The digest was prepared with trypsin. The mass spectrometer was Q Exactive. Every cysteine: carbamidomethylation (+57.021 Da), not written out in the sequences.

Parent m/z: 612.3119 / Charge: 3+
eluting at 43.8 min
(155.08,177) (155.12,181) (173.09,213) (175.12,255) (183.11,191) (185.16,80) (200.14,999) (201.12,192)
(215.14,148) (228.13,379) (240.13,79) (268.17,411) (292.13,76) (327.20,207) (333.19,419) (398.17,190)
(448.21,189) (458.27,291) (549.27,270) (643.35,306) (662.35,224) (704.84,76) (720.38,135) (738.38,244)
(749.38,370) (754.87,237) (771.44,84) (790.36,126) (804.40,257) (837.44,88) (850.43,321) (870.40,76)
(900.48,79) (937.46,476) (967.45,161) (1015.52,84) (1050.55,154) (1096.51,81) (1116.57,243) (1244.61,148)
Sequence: NLVTYQTDEKGQPVSR - high
Precursor error: -4.5 ppm | Intensity explained: 45% | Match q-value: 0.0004 | Observed mass: 1833.914 Da | Order taken from the database: N1-L2, T4-Y5, G11-Q12, P13-S15
Ion assignments: {"y(1)": 175.12, "int(VT-H2O)": 183.11, "a(2)": 200.14, "int(VT)": 201.12, "b(2)": 228.13, "int(YQ)": 292.13, "b(3)": 327.20, "y(4)": 458.27, "y(6)": 643.35, "y(13)++": 754.87, "y(7)": 771.44, "y(14)++": 804.40, "y(8)": 900.48, "y(9)": 1015.52, "y(10)": 1116.57, "y(11)": 1244.61}